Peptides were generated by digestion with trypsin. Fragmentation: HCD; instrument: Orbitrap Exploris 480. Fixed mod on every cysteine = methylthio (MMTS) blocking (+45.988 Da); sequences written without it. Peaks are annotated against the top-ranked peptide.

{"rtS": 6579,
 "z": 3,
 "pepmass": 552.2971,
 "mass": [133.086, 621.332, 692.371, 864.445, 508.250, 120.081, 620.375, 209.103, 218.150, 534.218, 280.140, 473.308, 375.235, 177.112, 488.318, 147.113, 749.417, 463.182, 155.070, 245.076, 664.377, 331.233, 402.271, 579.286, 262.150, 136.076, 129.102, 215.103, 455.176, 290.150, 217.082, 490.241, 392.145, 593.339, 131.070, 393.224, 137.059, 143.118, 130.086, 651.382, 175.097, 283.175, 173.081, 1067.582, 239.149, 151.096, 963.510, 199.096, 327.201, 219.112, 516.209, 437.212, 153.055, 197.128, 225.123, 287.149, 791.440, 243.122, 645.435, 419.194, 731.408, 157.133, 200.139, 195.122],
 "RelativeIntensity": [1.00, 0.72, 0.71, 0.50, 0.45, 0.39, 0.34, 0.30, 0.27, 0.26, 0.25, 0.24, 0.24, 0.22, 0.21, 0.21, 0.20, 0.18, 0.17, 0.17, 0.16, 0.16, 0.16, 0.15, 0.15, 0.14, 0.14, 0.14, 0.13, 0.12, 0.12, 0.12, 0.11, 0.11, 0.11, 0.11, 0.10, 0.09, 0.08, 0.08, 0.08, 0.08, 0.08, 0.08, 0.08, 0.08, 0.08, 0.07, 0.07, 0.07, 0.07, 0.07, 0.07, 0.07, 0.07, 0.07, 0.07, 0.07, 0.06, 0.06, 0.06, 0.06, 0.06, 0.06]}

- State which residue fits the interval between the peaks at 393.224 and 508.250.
  The gap equals 115.026 and corresponds to aspartate (D), which has a residue mass of 115.027.

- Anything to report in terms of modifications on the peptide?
  No reportable modification.

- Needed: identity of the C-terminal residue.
  Lysine, i.e. K.

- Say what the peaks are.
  {"147.113": "y1 +K", "218.150": "y2 +A", "331.233": "y3 +I", "402.271": "y4 +A", "473.308": "y5 +A", "620.375": "y6 +F", "749.417": "y7 +E", "864.445": "y8 +D", "963.510": "y9 +V", "209.103": "b2 +AH", "280.140": "b3 +A", "393.224": "b4 +L", "508.250": "b5 +D", "621.332": "b6 +L", "692.371": "b7 +A", "791.440": "b8 +V", "129.102": "y1-18", "130.086": "y1-17", "200.139": "y2-18", "731.408": "y7-18", "490.241": "b5-18", "593.339": "a6", "664.377": "a7", "215.103": "int(VD)", "217.082": "int(DE-28)", "219.112": "int(FA)", "245.076": "int(DE)", "290.150": "int(FAA)", "327.201": "int(AAIA)", "392.145": "int(DEF)", "419.194": "int(EFAA)", "437.212": "int(HALD)", "463.182": "int(DEFA)", "120.081": "F immonium"}

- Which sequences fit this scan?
  AHALDLAVDEFAAIAK - 0.99

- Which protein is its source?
  Uncharacterized protein (Mp_3g19350, A0AAF6B2I9), residues 179 to 194 (other genes whose proteins hold it: 1).

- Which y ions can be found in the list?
  y1, y2, y3, y4, y5, y6, y7, y8 and y9.